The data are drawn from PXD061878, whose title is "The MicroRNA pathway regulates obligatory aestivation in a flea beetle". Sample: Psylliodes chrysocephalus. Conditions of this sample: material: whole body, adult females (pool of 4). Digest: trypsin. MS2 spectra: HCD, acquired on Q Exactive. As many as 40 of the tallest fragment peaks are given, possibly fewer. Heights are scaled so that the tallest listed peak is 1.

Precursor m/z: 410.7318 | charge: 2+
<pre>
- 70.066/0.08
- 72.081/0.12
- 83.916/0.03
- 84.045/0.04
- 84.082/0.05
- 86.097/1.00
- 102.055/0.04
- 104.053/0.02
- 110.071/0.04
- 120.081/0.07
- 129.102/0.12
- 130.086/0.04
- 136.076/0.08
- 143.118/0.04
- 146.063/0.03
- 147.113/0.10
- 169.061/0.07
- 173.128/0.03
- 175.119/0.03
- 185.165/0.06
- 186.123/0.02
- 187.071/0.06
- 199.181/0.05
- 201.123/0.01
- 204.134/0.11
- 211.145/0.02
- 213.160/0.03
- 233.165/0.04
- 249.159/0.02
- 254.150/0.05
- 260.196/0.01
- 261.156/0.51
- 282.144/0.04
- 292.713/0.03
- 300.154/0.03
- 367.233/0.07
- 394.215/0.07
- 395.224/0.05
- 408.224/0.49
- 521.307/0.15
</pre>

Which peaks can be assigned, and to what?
{"147.113": "y1+ +K", "204.134": "y2+ +G", "261.156": "y3+ +G", "408.224": "y4+ +F", "521.307": "y5+ +L", "187.071": "b2+ +EG", "300.154": "b3+ +L", "129.102": "y1-H2O+", "130.086": "y1-NH3+", "186.123": "y2-H2O+", "169.061": "b2-H2O+", "282.144": "b3-H2O+", "395.224": "b4-H2O+", "102.055": "a1+", "84.045": "immonium E-H2O", "84.082": "immonium K-NH3", "86.097": "immonium L/I", "120.081": "immonium F"}

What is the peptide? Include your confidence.
EGLLFGGK
Confidence: 99%

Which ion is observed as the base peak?
Identity of m/z 86.097: immonium L/I - the immonium ion of leucine or isoleucine.